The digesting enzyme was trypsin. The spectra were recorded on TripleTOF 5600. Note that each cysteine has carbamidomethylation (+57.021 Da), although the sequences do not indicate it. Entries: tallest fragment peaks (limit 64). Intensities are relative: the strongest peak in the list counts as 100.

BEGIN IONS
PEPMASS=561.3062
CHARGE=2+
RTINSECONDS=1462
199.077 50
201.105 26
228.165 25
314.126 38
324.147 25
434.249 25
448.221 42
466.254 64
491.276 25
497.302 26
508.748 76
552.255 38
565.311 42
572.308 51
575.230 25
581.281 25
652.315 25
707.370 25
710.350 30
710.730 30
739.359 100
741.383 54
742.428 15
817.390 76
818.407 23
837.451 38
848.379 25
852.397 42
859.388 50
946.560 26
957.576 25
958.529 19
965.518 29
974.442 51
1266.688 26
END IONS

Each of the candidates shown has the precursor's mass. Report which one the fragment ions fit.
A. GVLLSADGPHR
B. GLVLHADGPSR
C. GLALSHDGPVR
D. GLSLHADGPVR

Pick A, GVLLSADGPHR.

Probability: 0.99
Fragment assignments: 466.254 (y4), 581.281 (y5), 652.315 (y6), 965.518 (y9)